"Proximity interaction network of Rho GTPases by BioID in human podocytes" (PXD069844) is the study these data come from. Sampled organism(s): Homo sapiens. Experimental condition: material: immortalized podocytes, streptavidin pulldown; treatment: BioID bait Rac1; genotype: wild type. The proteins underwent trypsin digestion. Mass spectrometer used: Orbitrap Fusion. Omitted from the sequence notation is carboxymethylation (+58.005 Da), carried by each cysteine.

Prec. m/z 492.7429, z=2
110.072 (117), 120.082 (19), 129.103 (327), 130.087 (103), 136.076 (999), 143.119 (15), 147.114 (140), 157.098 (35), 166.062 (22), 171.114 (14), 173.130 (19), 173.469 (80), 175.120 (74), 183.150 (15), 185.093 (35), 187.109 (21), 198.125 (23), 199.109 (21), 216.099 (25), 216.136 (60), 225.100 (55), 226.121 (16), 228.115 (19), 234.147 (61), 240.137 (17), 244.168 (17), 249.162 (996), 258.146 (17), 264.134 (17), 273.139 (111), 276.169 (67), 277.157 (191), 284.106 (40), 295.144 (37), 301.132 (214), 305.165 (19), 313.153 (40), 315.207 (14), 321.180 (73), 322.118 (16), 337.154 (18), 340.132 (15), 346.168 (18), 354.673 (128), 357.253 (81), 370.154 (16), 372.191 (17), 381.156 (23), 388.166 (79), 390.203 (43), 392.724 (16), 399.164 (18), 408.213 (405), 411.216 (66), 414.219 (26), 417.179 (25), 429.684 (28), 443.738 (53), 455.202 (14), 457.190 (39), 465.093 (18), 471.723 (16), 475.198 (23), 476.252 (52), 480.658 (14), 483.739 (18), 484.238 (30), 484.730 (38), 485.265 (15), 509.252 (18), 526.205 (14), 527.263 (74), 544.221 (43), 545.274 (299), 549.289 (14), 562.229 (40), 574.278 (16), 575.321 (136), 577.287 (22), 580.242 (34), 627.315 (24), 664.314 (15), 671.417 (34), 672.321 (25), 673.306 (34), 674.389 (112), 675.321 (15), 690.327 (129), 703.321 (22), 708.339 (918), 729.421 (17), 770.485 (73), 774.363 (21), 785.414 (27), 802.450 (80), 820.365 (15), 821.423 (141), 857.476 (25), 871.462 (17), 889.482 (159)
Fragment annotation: imm(H) = 110.072; y1-H2O = 129.103; y1-NH3 = 130.087; imm(Y) = 136.076; y1 = 147.114; y2-H2O = 216.136; int(HS) = 225.100; y2 = 234.147; a2 = 249.162; y5-H2O++ = 264.134; y5++ = 273.139; b2 = 277.157; int(YH) = 301.132; y3 = 321.180; y6++ = 354.673; int(YHS-H2O) = 370.154; int(YHS) = 388.166; y4-H2O = 390.203; int(HSSS) = 399.164; y4 = 408.213; y7++ = 411.216; int(IYH) = 414.219; int(YHSS) = 475.198; precursor-H2O++ = 483.739; precursor-NH3++ = 484.238; y5-H2O = 527.263; y5 = 545.274; a4 = 549.289; b4 = 577.287; b5 = 664.314; y6-H2O = 690.327; y6 = 708.339; b7-H2O = 820.365; y7 = 821.423
Candidate: YIYHSSSK, probability 0.99
Mods: none; Theoretical neutral mass: 983.4712 Da; Error: +0.0 ppm; Matched intensity: 73%; Bonds covered: 7 of 7; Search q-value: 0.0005; From protein: Integrin alpha-3 (ITGA3, P26006); Residues: 400-407; Measured neutral mass: 983.471 Da; Specificity: one end was not made by the enzyme